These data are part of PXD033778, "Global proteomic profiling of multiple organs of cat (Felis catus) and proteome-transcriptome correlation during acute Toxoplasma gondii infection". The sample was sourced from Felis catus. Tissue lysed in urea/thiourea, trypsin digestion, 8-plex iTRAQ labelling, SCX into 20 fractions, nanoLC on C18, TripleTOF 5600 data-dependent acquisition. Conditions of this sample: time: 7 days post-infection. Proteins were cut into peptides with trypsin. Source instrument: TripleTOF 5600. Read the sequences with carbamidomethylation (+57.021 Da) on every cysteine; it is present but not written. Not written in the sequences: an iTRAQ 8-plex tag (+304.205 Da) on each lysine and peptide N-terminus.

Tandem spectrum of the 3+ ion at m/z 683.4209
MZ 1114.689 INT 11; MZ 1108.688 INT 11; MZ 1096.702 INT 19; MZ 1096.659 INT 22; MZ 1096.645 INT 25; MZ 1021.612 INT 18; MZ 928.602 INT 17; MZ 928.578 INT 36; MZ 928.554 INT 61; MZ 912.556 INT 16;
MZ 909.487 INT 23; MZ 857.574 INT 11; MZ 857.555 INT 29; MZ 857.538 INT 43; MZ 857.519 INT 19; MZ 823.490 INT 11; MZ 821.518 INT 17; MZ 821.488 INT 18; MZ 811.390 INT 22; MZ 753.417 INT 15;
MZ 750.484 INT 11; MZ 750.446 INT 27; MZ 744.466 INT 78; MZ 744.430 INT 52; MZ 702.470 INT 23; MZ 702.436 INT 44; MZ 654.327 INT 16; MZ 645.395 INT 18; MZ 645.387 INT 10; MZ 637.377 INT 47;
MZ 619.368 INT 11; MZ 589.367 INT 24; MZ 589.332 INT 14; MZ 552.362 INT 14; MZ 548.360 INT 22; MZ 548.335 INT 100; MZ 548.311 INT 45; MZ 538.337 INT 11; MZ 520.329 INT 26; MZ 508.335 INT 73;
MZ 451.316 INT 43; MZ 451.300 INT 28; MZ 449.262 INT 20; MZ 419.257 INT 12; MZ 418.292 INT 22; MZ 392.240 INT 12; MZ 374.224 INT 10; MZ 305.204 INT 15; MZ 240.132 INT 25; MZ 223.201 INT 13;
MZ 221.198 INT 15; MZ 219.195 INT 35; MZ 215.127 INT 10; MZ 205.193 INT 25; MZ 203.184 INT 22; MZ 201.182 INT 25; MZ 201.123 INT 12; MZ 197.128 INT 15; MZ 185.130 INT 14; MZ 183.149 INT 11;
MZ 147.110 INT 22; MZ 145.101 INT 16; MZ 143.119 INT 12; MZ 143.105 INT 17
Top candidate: SGVPVLAVSLALEGK - firm, 99%
Mods: only the fixed ones
Mass error: -4.6 ppm
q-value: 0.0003
Protein: Programmed cell death protein 4 (PDCD4, A0ABI7W1L7)
Protein positions: 198-212
Neutral mass: 2047.241 Da
Order not shown by the fragments: A11-L12
Peak labels: 392.240 b1 | 449.262 b2 | 451.316 y1 | 508.335 y2 | 520.329 a3 | 548.335 b3 | 619.368 y3-H2O | 637.377 y3 | 645.387 b4 | 702.436 y11++ | 744.466 b5 | 821.518 y5 | 857.538 b6 | 928.578 b7 | 1021.612 y7 | 1096.659 b9-H2O | 1114.689 b9